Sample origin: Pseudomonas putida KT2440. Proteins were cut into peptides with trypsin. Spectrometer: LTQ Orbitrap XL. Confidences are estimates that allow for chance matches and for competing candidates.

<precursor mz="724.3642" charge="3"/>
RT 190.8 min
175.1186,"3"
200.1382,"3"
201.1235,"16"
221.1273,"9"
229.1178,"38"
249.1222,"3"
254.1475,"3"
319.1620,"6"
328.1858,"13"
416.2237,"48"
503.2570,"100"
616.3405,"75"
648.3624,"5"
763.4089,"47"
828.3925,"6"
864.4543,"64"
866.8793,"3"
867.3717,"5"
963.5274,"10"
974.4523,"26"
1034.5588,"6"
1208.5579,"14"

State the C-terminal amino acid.
R (arginine).

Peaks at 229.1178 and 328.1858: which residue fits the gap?
Difference 99.0680, in line with valine (V) (residue mass 99.0684).

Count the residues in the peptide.
It has 19 residues.

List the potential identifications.
VEVFQQNEYAVTFLSPSGR
Certainty: near certain

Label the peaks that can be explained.
175.1186 = y1; 201.1235 = a2; 221.1273 = int TF-CO; 229.1178 = b2; 249.1222 = int TF; 328.1858 = b3; 416.2237 = y4; 503.2570 = y5; 616.3405 = y6; 763.4089 = y7; 828.3925 = b7-NH3; 864.4543 = y8; 963.5274 = y9; 974.4523 = b8; 1034.5588 = y10; 1208.5579 = b10

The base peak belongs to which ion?
The peak at m/z 503.2570 is y5: the last 5 residues (SPSGR), charge 1+.

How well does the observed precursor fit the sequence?
Using the theoretical m/z of 724.3638, one obtains an error of +0.6 ppm.

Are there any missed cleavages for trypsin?
The peptide contains none.